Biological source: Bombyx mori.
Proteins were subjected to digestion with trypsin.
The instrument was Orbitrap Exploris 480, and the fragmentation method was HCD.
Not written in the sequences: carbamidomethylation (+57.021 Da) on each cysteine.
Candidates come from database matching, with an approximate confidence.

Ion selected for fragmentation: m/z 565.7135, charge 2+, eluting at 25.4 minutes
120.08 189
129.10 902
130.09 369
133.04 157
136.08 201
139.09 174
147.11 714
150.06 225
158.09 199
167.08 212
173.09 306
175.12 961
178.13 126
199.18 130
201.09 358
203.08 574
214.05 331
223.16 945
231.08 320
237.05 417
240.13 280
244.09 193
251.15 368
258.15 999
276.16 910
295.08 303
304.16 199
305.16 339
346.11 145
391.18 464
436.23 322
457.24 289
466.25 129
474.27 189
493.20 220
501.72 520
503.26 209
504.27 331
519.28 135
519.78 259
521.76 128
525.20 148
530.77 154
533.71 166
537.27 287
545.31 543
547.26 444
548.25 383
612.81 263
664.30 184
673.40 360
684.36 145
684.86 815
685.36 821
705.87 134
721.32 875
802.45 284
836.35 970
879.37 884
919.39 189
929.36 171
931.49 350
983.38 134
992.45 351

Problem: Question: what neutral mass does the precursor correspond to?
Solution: 1129.412 Da, the result of (m/z minus 1.00728) times 2.

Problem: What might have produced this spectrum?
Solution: M[Oxidation]M[Oxidation]DGCLDEK
Confidence in the match: 99%

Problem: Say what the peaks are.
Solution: 258.15 = y2-H2O | 836.35 = y7 | 276.16 = y2 | 129.10 = y1-H2O | 721.32 = y6 | 147.11 = y1 | 391.18 = y3 | 130.09 = y1-NH3 | 504.27 = y4 | 231.08 = b2-CH4SO | 295.08 = b2 | 919.39 = y8-CH4SO | 664.30 = y5 | 133.04 = immonium C(cam) | 346.11 = b3-CH4SO | 983.38 = y8

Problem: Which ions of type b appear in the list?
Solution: b2.

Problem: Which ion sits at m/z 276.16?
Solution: Peak m/z 276.16 -> y2: the last 2 residues (EK), charge 1+.